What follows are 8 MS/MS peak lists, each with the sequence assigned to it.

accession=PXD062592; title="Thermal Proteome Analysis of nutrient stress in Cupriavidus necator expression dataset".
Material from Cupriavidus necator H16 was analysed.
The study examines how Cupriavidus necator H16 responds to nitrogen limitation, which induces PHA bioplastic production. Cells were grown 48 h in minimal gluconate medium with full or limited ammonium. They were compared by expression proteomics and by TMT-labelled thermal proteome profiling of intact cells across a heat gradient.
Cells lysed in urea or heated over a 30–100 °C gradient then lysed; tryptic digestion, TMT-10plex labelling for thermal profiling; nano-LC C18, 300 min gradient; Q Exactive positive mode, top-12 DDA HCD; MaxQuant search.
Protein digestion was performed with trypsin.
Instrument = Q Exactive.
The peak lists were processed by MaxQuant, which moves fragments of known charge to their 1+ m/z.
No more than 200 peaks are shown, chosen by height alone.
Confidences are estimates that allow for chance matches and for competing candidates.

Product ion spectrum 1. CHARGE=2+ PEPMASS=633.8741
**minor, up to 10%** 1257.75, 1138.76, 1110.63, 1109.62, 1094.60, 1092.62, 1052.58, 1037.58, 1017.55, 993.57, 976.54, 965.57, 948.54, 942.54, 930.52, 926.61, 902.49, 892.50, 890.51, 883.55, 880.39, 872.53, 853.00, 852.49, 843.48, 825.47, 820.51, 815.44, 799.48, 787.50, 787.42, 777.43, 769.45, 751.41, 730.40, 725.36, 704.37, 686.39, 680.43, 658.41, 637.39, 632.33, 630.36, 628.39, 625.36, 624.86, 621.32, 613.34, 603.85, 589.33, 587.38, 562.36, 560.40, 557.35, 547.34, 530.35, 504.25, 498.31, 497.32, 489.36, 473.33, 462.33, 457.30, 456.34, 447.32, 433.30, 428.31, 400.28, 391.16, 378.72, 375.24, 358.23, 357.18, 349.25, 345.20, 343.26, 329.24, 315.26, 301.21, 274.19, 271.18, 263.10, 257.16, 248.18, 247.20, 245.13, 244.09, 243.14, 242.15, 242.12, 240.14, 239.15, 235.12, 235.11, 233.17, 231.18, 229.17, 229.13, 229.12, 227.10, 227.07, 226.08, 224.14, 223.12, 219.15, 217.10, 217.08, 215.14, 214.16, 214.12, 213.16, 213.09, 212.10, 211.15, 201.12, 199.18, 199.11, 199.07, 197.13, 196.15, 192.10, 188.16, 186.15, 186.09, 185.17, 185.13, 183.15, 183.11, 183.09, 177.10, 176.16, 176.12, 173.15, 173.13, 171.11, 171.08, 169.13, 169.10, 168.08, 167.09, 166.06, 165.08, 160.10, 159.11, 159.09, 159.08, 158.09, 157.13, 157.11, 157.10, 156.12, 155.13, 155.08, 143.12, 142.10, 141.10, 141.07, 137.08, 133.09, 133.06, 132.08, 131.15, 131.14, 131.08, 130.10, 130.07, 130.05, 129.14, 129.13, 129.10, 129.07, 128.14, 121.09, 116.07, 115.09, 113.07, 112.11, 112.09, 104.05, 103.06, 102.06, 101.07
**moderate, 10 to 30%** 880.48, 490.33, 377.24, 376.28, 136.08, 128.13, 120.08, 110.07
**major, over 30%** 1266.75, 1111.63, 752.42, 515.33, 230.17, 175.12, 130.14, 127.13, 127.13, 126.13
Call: [+229.1629]-FLFDQIVR
Probability: 0.99
Modifications: a TMT 6/10/11-plex tag on the N-terminus
Elemental formula: C58[13C]4H96N13[15N]O14
Explained intensity: 67%
Order not fixed by the main ion series: none
Annotated peaks: [(127.13, "reporter"), (126.13, "reporter"), (1266.75, "prec"), (127.13, "reporter"), (230.17, "tag ion"), (130.14, "reporter"), (175.12, "y1"), (752.42, "b4"), (515.33, "y4"), (128.13, "reporter"), (880.48, "b5"), (120.08, "Imm-F"), (377.24, "b1"), (490.33, "b2"), (257.16, "y2-NH3"), (637.39, "b3"), (129.13, "reporter"), (128.14, "reporter"), (890.51, "y7"), (158.09, "y1-NH3"), (101.07, "Imm-Q"), (112.09, "Imm-R-NH3"), (993.57, "b6"), (777.43, "y6"), (129.14, "reporter"), (349.25, "a1"), (852.49, "a5"), (274.19, "y2"), (497.32, "y4-H2O"), (504.25, "int(LFDQ)"), (391.16, "int(FDQ)"), (965.57, "a6"), (231.18, "tag ion iso1"), (131.14, "reporter"), (498.31, "y4-NH3"), (357.18, "int(DQI)"), (176.12, "y1 iso1"), (462.33, "a2"), (121.09, "Imm-F iso1"), (131.15, "reporter"), (157.11, "y1-H2O"), (630.36, "y5"), (613.34, "y5-NH3"), (976.54, "b6-NH3")]

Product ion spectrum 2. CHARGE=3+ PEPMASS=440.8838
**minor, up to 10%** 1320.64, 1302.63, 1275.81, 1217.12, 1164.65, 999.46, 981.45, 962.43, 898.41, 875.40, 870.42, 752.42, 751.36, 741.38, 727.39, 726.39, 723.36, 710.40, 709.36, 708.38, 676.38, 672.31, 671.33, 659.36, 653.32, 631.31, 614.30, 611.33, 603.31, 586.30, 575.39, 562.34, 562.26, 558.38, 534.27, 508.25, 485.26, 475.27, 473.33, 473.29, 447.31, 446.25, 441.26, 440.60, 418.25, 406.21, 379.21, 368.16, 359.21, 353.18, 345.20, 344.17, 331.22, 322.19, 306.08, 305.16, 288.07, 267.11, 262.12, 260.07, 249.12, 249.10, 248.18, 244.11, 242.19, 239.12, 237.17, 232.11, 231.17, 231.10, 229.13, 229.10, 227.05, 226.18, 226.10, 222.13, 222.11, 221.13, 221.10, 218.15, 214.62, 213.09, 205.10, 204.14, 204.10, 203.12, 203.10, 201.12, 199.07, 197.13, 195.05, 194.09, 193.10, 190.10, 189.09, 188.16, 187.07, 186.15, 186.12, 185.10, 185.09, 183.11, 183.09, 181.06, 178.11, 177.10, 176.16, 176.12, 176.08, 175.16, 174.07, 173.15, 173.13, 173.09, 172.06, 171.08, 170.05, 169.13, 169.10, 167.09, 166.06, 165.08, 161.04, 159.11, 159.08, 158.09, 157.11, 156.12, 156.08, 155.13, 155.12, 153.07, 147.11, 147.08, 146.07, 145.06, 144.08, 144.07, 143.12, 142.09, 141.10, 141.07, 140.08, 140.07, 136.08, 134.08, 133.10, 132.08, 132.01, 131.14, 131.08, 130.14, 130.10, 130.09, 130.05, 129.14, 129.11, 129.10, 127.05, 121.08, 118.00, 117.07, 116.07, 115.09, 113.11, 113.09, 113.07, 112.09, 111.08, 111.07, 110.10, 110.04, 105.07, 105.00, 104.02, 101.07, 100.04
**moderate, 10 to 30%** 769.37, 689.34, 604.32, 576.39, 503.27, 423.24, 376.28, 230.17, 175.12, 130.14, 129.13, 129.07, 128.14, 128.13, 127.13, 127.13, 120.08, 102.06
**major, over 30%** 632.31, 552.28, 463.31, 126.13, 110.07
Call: [+229.1629]-ESGEHETFR
Probability: 0.99
Modifications: a TMT 6/10/11-plex tag on the N-terminus
Elemental formula: C53[13C]4H86N15[15N]O20
Explained intensity: 67%
Order not fixed by the main ion series: none
Annotated peaks: [(110.07, "Imm-H"), (632.31, "b4"), (126.13, "reporter"), (552.28, "y4"), (604.32, "a4"), (127.13, "reporter"), (127.13, "reporter"), (175.12, "y1"), (423.24, "y3"), (689.34, "y5"), (503.27, "b3"), (230.17, "tag ion"), (129.13, "reporter"), (102.06, "Imm-E"), (128.14, "reporter"), (128.13, "reporter"), (120.08, "Imm-F"), (769.37, "b5"), (130.14, "reporter"), (1320.64, "prec"), (359.21, "b1"), (131.14, "reporter"), (446.25, "b2"), (129.14, "reporter"), (158.09, "y1-NH3"), (534.27, "y4-H2O"), (130.14, "reporter"), (305.16, "y2-NH3"), (962.43, "y8"), (267.11, "int(EH)"), (741.38, "a5"), (112.09, "Imm-R-NH3"), (221.13, "int(TF-CO)"), (898.41, "b6"), (475.27, "a3"), (111.08, "Imm-H iso1"), (322.19, "y2"), (331.22, "a1"), (249.10, "int(EH-H2O)"), (751.36, "b5-H2O"), (981.45, "b7-H2O"), (239.12, "int(EH-CO)"), (249.12, "int(TF)"), (418.25, "a2"), (406.21, "y3-NH3"), (671.33, "y5-H2O"), (213.09, "int(ET-H2O)"), (485.26, "b3-H2O"), (176.12, "y1 iso1"), (870.42, "a6"), (187.07, "int(GE)"), (999.46, "b7"), (157.11, "y1-H2O"), (231.17, "tag ion iso1"), (614.30, "b4-H2O"), (121.08, "Imm-F iso1"), (231.10, "int(ET)"), (159.08, "int(GE-CO)"), (368.16, "int(HET)"), (203.12, "y3-H2O 2+"), (875.40, "y7"), (203.10, "int(ET-CO)"), (117.07, "int(SG-CO)"), (672.31, "y5-NH3"), (145.06, "int(SG)"), (222.13, "int(TF-CO) iso1"), (129.11, "Imm-R"), (113.09, "Imm-R-NH3 iso1"), (127.05, "int(SG-H2O)")]

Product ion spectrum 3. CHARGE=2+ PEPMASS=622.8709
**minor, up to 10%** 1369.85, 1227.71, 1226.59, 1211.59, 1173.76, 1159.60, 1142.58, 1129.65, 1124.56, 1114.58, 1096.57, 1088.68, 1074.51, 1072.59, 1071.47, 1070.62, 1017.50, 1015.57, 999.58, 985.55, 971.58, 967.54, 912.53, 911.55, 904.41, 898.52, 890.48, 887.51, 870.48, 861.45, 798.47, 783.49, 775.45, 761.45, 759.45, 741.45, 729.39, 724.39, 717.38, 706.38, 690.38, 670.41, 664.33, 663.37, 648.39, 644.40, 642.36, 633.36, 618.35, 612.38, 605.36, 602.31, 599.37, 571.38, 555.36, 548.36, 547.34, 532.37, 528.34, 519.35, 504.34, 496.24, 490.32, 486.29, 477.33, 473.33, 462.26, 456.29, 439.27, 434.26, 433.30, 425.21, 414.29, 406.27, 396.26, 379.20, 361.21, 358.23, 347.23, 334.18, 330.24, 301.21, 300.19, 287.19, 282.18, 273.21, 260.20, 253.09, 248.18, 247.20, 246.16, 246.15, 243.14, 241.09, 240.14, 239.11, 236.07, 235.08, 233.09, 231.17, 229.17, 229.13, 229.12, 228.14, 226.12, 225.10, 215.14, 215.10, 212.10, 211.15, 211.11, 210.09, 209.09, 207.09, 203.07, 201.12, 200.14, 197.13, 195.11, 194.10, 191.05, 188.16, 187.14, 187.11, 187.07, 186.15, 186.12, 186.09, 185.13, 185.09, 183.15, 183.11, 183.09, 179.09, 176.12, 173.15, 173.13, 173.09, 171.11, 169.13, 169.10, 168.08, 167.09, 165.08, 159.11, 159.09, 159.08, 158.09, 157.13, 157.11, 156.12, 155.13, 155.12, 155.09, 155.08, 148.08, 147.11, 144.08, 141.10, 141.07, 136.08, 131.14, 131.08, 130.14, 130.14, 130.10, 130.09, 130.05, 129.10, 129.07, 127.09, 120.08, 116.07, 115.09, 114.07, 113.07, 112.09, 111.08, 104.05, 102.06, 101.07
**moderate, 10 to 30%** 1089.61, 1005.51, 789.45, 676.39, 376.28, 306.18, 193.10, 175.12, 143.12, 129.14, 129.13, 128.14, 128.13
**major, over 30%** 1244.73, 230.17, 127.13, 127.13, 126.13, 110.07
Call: [+229.1629]-QQFGVPIAR
Probability: 0.99
Modifications: a TMT 6/10/11-plex tag on the N-terminus
Elemental formula: C54[13C]4H94N15[15N]O14
Explained intensity: 53%
Order not fixed by the main ion series: P6-I7
Annotated peaks: [(127.13, "reporter"), (126.13, "reporter"), (127.13, "reporter"), (1244.73, "prec"), (230.17, "tag ion"), (128.13, "reporter"), (175.12, "y1"), (129.13, "reporter"), (128.14, "reporter"), (129.14, "reporter"), (789.45, "b5"), (690.38, "b4"), (130.14, "reporter"), (358.23, "b1"), (120.08, "Imm-F"), (130.14, "reporter"), (131.14, "reporter"), (158.09, "y1-NH3"), (456.29, "y4"), (761.45, "a5"), (887.51, "y8"), (439.27, "y4-NH3"), (486.29, "b2"), (112.09, "Imm-R-NH3"), (330.24, "a1"), (759.45, "y7"), (229.13, "y2-NH3"), (612.38, "y6"), (101.07, "Imm-Q"), (231.17, "tag ion iso1"), (633.36, "b3"), (870.48, "y8-NH3"), (999.58, "b7"), (246.16, "y2"), (176.12, "y1 iso1"), (157.11, "y1-H2O"), (1070.62, "b8"), (605.36, "a3"), (971.58, "a7"), (555.36, "y5")]

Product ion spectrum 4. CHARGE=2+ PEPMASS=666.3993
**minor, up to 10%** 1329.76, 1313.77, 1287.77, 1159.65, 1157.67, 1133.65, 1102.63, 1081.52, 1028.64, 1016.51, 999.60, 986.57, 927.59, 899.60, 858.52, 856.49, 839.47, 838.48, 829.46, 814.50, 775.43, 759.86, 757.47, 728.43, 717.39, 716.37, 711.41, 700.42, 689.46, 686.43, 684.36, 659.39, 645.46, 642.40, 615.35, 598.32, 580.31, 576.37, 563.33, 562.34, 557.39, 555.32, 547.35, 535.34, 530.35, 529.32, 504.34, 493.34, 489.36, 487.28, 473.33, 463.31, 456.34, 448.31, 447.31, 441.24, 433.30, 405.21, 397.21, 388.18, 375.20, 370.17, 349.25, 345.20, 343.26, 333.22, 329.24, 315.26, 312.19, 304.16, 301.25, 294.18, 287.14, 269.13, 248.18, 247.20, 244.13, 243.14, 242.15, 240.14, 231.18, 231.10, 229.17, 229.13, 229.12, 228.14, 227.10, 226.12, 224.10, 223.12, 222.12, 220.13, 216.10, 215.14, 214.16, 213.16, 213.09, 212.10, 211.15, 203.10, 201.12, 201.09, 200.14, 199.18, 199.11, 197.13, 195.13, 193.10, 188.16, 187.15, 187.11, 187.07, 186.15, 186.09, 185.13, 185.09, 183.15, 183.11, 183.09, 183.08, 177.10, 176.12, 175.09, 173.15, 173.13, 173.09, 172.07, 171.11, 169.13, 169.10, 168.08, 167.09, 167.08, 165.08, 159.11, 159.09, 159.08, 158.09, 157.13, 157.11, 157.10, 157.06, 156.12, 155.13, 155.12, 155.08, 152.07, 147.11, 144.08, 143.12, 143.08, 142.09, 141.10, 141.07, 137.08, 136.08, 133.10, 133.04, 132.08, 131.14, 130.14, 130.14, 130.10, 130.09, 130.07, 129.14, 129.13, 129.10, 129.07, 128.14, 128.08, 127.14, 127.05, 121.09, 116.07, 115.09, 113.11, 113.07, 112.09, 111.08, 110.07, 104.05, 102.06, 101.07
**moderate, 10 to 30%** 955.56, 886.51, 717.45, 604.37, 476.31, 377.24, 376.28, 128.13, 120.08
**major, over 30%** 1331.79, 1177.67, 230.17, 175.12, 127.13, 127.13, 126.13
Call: [+229.1629]-FVQLPLTER
Probability: 0.99
Modifications: a TMT 6/10/11-plex tag on the N-terminus
Elemental formula: C59[13C]4H103N14[15N]O16
Explained intensity: 68%
Order not fixed by the main ion series: none
Annotated peaks: [(1331.79, "prec"), (126.13, "reporter"), (127.13, "reporter"), (127.13, "reporter"), (230.17, "tag ion"), (175.12, "y1"), (604.37, "b3"), (717.45, "b4"), (377.24, "b1"), (128.13, "reporter"), (955.56, "y8"), (476.31, "b2"), (120.08, "Imm-F"), (128.14, "reporter"), (349.25, "a1"), (615.35, "y5"), (598.32, "y5-NH3"), (856.49, "y7"), (158.09, "y1-NH3"), (112.09, "Imm-R-NH3"), (129.13, "reporter"), (102.06, "Imm-E"), (130.14, "reporter"), (728.43, "y6"), (388.18, "y3-NH3"), (294.18, "int(PLT-H2O)"), (131.14, "reporter"), (927.59, "b6"), (312.19, "int(PLT)"), (129.14, "reporter"), (689.46, "a4"), (101.07, "Imm-Q"), (448.31, "a2"), (231.18, "tag ion iso1"), (304.16, "y2"), (576.37, "a3"), (130.14, "reporter"), (287.14, "y2-NH3"), (127.14, "reporter"), (405.21, "y3"), (839.47, "y7-NH3"), (441.24, "int(PLTE)"), (176.12, "y1 iso1"), (157.11, "y1-H2O"), (121.09, "Imm-F iso1"), (711.41, "y6-NH3"), (1157.67, "b8"), (1028.64, "b7"), (899.60, "a6"), (838.48, "y7-H2O"), (814.50, "b5"), (700.42, "b4-NH3")]

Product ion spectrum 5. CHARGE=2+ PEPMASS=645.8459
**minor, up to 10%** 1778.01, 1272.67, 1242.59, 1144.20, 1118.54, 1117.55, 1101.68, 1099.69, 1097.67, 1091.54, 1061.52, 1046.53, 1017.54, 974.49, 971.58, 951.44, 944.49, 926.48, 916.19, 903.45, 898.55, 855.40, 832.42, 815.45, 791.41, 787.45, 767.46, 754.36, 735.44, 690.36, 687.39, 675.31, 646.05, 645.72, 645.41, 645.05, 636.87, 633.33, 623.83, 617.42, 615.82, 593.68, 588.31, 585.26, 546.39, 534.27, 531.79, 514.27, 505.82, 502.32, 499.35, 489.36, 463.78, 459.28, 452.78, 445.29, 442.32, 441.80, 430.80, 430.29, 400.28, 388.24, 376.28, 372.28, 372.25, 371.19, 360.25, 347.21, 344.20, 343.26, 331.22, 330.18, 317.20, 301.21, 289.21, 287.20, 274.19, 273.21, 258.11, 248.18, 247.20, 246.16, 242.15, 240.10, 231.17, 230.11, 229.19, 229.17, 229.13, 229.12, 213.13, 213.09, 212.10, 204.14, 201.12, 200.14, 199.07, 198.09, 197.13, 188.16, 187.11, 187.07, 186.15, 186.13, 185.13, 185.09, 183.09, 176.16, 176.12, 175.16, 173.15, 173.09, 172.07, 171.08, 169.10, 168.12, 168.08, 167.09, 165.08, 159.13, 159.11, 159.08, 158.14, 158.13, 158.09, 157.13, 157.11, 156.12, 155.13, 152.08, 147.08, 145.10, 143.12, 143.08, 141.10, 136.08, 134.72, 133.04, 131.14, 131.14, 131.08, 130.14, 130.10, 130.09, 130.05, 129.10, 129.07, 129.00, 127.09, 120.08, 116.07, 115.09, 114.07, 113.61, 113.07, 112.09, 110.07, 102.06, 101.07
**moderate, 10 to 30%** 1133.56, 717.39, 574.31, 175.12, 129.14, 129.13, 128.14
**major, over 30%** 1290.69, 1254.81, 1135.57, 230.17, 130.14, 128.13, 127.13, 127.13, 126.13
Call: [+229.1629]-SAADLQETAR
Probability: 0.99
Modifications: a TMT 6/10/11-plex tag on the N-terminus
Elemental formula: C50[13C]4H92N15[15N]O20
Explained intensity: 67%
Order not fixed by the main ion series: none
Annotated peaks: [(1290.69, "prec"), (127.13, "reporter"), (126.13, "reporter"), (127.13, "reporter"), (128.13, "reporter"), (230.17, "tag ion"), (130.14, "reporter"), (574.31, "b4"), (129.13, "reporter"), (175.12, "y1"), (128.14, "reporter"), (717.39, "y6"), (129.14, "reporter"), (687.39, "b5"), (131.14, "reporter"), (158.09, "y1-NH3"), (347.21, "y3"), (815.45, "b6"), (112.09, "Imm-R-NH3"), (317.20, "b1"), (101.07, "Imm-Q"), (459.28, "b3"), (388.24, "b2"), (944.49, "b7"), (130.14, "reporter"), (974.49, "y9"), (289.21, "a1"), (246.16, "y2"), (231.17, "tag ion iso1"), (258.11, "int(AAD)"), (102.06, "Imm-E"), (360.25, "a2"), (229.13, "y2-NH3"), (787.45, "a6"), (330.18, "y3-NH3"), (832.42, "y7"), (131.14, "reporter"), (176.12, "y1 iso1"), (157.11, "y1-H2O"), (371.19, "int(LQE)"), (926.48, "b7-H2O")]

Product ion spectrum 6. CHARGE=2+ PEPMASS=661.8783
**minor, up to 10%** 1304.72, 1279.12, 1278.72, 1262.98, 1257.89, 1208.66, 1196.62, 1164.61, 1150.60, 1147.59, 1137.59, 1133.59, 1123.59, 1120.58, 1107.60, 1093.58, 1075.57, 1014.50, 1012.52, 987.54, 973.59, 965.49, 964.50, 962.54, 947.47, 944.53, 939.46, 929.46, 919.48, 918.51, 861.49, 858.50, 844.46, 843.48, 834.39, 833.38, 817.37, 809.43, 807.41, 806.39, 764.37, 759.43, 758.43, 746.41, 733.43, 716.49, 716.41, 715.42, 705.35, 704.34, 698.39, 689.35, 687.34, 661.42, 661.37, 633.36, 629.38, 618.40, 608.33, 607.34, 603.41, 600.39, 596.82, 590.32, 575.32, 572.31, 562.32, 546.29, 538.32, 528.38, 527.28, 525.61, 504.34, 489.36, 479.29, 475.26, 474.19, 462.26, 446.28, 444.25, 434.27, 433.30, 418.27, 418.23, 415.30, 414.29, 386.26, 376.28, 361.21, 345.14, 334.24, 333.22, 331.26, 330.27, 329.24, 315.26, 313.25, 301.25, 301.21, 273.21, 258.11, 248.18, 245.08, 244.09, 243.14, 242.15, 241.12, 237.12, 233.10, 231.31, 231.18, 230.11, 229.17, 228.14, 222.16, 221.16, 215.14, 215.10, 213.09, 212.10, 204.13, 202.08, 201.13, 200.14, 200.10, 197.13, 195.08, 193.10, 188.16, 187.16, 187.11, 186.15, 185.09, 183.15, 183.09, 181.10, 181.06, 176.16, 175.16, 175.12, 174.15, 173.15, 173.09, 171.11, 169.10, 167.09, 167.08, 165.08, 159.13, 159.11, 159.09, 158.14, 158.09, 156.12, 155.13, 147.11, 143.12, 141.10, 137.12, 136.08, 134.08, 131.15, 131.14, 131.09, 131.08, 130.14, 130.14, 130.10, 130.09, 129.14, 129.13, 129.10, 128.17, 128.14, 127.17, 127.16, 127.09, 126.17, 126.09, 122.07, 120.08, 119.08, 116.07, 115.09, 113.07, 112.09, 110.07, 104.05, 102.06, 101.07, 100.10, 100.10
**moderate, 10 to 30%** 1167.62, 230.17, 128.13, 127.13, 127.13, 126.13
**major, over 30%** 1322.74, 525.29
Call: [+229.1629]-MTQDELK[+229.1629]
Probability: 0.90
Modifications: a TMT 6/10/11-plex tag on the N-terminus and a TMT 6/10/11-plex tag on K7
Elemental formula: C51[13C]8H101N11[15N]2O18S
Explained intensity: 55%
Order not fixed by the main ion series: none
Annotated peaks: [(1322.74, "prec"), (127.13, "reporter"), (126.13, "reporter"), (127.13, "reporter"), (230.17, "tag ion"), (128.13, "reporter"), (130.14, "reporter"), (705.35, "b4"), (376.28, "y1"), (618.40, "y3"), (361.21, "b1"), (834.39, "b5"), (962.54, "y6"), (333.22, "a1"), (489.36, "y2"), (128.14, "reporter"), (129.13, "reporter"), (462.26, "b2"), (733.43, "y4"), (947.47, "b6"), (861.49, "y5"), (590.32, "b3"), (129.14, "reporter"), (231.18, "tag ion iso1"), (131.14, "reporter"), (600.39, "y3-H2O"), (434.27, "a2"), (806.39, "a5"), (919.48, "a6"), (562.32, "a3"), (844.46, "y5-NH3"), (101.07, "Imm-Q"), (130.14, "reporter"), (131.15, "reporter"), (444.25, "b2-H2O"), (102.06, "Imm-E"), (572.31, "b3-H2O"), (944.53, "y6-H2O"), (715.42, "y4-H2O"), (687.34, "b4-H2O"), (716.41, "y4-NH3"), (104.05, "Imm-M"), (843.48, "y5-H2O"), (817.37, "b5-NH3"), (929.46, "b6-H2O")]

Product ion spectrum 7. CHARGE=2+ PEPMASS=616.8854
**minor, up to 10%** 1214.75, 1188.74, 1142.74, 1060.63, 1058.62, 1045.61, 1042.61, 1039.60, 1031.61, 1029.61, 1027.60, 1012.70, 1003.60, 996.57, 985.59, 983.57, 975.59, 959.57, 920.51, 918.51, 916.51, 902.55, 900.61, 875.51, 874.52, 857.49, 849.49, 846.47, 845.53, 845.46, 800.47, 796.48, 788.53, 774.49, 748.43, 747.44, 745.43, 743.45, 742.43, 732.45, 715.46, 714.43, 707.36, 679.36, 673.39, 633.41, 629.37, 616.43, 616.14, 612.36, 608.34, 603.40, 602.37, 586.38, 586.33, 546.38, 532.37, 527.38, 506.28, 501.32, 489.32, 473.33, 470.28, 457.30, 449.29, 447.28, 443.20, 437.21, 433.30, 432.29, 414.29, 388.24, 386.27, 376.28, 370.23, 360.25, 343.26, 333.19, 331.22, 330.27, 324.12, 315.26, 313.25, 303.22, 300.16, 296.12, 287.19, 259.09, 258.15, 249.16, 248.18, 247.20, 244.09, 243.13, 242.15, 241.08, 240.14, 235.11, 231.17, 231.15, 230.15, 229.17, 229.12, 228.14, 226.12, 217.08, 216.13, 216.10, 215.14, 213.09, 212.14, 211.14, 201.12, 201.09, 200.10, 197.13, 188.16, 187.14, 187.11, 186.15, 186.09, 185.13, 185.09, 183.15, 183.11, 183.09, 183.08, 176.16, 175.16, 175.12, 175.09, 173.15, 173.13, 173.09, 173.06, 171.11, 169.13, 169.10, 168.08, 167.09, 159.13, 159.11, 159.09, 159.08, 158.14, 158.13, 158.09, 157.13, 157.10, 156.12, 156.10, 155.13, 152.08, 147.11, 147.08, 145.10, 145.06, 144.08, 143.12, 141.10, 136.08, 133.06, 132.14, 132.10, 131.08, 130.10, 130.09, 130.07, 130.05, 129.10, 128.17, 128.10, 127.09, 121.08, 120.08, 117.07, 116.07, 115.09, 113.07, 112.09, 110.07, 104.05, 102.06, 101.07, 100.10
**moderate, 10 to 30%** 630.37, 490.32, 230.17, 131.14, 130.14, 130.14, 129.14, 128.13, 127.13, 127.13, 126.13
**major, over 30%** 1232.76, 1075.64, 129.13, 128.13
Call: [+229.1629]-TGLEIGGK[+229.1629]
Probability: 0.99
Modifications: a TMT 6/10/11-plex tag on the N-terminus and a TMT 6/10/11-plex tag on K8
Elemental formula: C49[13C]8H99N11[15N]2O16
Explained intensity: 79%
Order not fixed by the main ion series: none
Annotated peaks: [(1232.76, "prec"), (128.13, "reporter"), (129.13, "reporter"), (127.13, "reporter"), (126.13, "reporter"), (230.17, "tag ion"), (128.13, "reporter"), (130.14, "reporter"), (131.14, "reporter"), (630.37, "b4"), (129.14, "reporter"), (490.32, "y3"), (127.13, "reporter"), (130.14, "reporter"), (603.40, "y4"), (902.55, "y7"), (331.22, "b1"), (501.32, "b3"), (376.28, "y1"), (388.24, "b2"), (732.45, "y5"), (473.33, "a3"), (433.30, "y2"), (743.45, "b5"), (303.22, "a1"), (602.37, "a4"), (800.47, "b6"), (231.17, "tag ion iso1"), (845.53, "y6"), (715.46, "a5"), (857.49, "b7"), (714.43, "y5-H2O"), (102.06, "Imm-E"), (300.16, "int(GLE)"), (360.25, "a2"), (612.36, "b4-H2O"), (370.23, "b2-H2O"), (586.38, "y4-NH3"), (228.14, "int(IGG)"), (132.14, "reporter iso1")]

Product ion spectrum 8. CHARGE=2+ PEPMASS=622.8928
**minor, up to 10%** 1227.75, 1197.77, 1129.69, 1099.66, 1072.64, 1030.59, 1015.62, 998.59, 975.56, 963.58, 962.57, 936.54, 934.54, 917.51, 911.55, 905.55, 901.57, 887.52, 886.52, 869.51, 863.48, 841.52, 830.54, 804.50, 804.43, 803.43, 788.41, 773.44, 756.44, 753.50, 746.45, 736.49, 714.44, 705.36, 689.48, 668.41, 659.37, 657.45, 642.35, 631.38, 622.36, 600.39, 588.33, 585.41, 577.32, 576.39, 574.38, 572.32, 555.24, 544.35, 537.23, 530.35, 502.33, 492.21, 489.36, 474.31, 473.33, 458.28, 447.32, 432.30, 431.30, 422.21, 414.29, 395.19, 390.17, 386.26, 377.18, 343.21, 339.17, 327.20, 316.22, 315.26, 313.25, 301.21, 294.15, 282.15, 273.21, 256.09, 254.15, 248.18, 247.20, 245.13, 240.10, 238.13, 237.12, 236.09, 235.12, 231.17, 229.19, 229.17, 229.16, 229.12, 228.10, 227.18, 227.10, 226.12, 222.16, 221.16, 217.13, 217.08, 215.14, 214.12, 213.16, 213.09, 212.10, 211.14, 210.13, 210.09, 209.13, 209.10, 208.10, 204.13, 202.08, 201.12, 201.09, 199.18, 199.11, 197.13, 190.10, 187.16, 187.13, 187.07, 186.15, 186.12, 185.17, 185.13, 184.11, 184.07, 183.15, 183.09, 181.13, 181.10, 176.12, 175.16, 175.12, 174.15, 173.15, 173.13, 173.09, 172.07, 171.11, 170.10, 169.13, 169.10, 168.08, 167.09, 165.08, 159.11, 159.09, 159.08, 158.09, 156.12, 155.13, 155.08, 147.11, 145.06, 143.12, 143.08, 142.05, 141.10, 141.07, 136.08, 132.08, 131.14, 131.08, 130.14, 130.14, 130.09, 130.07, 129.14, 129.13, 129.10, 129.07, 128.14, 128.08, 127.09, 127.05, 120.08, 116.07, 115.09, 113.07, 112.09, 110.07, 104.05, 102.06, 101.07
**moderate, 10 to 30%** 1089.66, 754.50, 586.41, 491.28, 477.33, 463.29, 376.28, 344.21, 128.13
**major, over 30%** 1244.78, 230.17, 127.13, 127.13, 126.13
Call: [+229.1629]-NFPAPLK[+229.1629]
Probability: 0.99
Modifications: a TMT 6/10/11-plex tag on the N-terminus and a TMT 6/10/11-plex tag on K7
Elemental formula: C54[13C]8H99N11[15N]2O13
Explained intensity: 70%
Order not fixed by the main ion series: none
Annotated peaks: [(127.13, "reporter"), (127.13, "reporter"), (126.13, "reporter"), (1244.78, "prec"), (230.17, "tag ion"), (586.41, "y3"), (344.21, "b1"), (376.28, "y1"), (754.50, "y5"), (491.28, "b2"), (463.29, "a2"), (128.13, "reporter"), (128.14, "reporter"), (659.37, "b4"), (316.22, "a1"), (129.13, "reporter"), (657.45, "y4"), (901.57, "y6"), (129.14, "reporter"), (489.36, "y2"), (588.33, "b3"), (631.38, "a4"), (120.08, "Imm-F"), (131.14, "reporter"), (231.17, "tag ion iso1"), (130.14, "reporter"), (130.14, "reporter"), (869.51, "b6"), (841.52, "a6"), (642.35, "b4-NH3")]